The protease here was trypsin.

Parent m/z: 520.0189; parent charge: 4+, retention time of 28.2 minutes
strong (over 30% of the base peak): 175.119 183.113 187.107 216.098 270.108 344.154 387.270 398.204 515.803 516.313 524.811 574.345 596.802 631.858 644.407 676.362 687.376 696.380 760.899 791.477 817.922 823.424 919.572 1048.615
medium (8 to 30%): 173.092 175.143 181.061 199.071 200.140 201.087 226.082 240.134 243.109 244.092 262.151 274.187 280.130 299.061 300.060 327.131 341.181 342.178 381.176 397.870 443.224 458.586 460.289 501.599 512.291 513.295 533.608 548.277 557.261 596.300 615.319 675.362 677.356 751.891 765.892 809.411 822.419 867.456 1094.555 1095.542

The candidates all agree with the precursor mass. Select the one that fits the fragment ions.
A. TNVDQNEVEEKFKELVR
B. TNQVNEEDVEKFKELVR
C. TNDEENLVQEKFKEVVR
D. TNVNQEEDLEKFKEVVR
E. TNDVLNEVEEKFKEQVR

(B)
Number of matched b and y ions: 11 for A, 19 for B, 3 for C, 8 for D and 3 for E.

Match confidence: firm, 99%
Peak annotations: y_10²⁺ at 631.86 | y_6 at 791.48 | y_4 at 516.31 | y_5 at 644.41 | y_11²⁺ at 696.38 | b_2 at 216.10 | y_1 at 175.12 | y_9²⁺ at 574.35 | y_13²⁺ at 817.92 | y_8²⁺ at 524.81 | b_3 at 344.15 | y_12²⁺ at 760.90 | y_11-H2O²⁺ at 687.38 | y_8-H2O²⁺ at 515.80 | y_7 at 919.57 | y_8 at 1048.62 | y_3 at 387.27 | y_7²⁺ at 460.29 | y_12-H2O²⁺ at 751.89 | y_13-NH3²⁺ at 809.41 | b_2-NH3 at 199.07 | internal NE-H2O at 226.08 | b_4 at 443.22 | internal NQ at 243.11 | b_3-NH3 at 327.13 | internal NE at 244.09 | y_2 at 274.19 | y_14²⁺ at 867.46 | internal NQV at 342.18